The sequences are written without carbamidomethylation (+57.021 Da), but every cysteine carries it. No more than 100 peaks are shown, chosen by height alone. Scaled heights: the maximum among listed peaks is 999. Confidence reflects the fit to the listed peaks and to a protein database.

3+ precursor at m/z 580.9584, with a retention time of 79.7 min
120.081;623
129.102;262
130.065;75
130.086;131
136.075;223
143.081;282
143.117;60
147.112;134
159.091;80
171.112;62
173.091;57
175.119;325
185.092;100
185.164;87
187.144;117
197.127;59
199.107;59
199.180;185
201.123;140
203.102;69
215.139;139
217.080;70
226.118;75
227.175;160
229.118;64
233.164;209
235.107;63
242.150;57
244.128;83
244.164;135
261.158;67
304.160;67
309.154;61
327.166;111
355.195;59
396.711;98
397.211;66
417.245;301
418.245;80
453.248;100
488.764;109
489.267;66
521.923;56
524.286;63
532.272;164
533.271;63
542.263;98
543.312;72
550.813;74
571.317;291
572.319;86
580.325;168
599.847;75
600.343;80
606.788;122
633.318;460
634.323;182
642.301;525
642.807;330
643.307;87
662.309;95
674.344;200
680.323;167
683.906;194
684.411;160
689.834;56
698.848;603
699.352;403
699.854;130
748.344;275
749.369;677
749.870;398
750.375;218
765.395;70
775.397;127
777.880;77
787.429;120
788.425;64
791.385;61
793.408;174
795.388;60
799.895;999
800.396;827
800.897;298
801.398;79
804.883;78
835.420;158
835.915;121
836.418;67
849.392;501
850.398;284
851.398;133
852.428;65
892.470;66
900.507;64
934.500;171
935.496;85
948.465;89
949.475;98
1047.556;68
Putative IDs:
1. AATTLAEIVTDTDLER and a sodium ion in place of a proton (+21.982 Da), position not fixed by the fragments (0.90)
Observed mass: 1739.853 Da
Assigned peaks: 175.12 [y1], 304.16 [y2], 417.25 [y3], 532.27 [y4], 633.32 [y5], 748.34 [y6], 849.39 [y7], 948.47 [y8], 606.79 [y10^2], 642.30 [y11^2], 698.85 [y12^2], 749.37 [y13^2], 799.90 [y14^2], 835.42 [y15^2], 143.08 [b2], 244.13 [b3], 680.32 [b7], 793.41 [b8], 892.47 [b9], 689.83 [y12-H2O^2], 791.39 [y14-NH3^2], 226.12 [b3-H2O], 327.17 [b4-H2O], 662.31 [b7-H2O], 775.40 [b8-H2O], 173.09 [int(AT)], 185.09 [int(TT-H2O)], 187.14 [int(TL-CO)], 197.13 [int(TL-H2O)], 201.12 [int(VT)], 203.10 [int(TT)], 215.14 [int(TL)], 217.08 [int(TD)], 229.12 [int(DL)], 418.25 [y3 isotope], 533.27 [y4 isotope], 634.32 [y5 isotope], 642.81 [y11^2 isotope], 643.31 [y11^2 2nd isotope], 699.35 [y12^2 isotope], 699.85 [y12^2 2nd isotope], 749.87 [y13^2 isotope], 750.38 [y13^2 2nd isotope], 800.40 [y14^2 isotope], 800.90 [y14^2 2nd isotope], 801.40 [y14^2 3rd isotope], 835.92 [y15^2 isotope], 836.42 [y15^2 2nd isotope], 850.40 [y7 isotope], 851.40 [y7 2nd isotope], 949.48 [y8 isotope]

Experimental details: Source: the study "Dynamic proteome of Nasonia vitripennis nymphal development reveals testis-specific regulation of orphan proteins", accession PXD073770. The specimen is from Nasonia vitripennis. The protein sample was treated with trypsin for digestion. Measurements were performed with Q Exactive HF as the instrument.